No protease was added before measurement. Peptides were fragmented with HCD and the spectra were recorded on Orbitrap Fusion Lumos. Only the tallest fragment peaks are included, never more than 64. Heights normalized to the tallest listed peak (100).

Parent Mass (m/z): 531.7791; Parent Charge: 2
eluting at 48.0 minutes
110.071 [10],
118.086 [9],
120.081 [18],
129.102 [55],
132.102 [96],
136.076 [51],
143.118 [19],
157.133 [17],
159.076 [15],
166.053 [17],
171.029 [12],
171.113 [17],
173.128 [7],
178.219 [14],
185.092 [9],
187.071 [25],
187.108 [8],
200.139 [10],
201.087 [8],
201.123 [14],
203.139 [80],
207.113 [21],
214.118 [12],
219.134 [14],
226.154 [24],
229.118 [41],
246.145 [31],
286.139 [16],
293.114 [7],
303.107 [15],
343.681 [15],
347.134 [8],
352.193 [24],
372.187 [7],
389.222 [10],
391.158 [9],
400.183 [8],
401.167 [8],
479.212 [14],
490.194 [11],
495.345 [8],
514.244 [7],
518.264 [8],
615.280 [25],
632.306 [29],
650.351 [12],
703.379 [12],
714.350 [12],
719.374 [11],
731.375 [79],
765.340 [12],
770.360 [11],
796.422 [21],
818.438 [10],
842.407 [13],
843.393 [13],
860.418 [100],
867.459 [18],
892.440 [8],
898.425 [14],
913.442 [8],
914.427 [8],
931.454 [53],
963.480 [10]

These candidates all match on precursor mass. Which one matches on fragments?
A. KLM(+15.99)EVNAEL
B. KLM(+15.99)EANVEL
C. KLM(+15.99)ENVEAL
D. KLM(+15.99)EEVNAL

(C)

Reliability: firm
Peak annotations:
| m/z | ion |
|---|---|
| 132.10 | y1 |
| 201.09 | int EA |
| 201.12 | int VE-CO |
| 203.14 | y2 |
| 214.12 | int NV |
| 229.12 | int VE |
| 389.22 | b3 |
| 490.19 | int M(+15.99)ENV |
| 518.26 | b4 |
| 615.28 | b5-NH3 |
| 632.31 | b5 |
| 703.38 | a6 |
| 714.35 | b6-NH3 |
| 731.38 | b6 |
| 796.42 | b7-CH4SO |
| 842.41 | b7-H2O |
| 843.39 | b7-NH3 |
| 860.42 | b7 |
| 867.46 | b8-CH4SO |
| 913.44 | b8-H2O |
| 914.43 | b8-NH3 |
| 931.45 | b8 |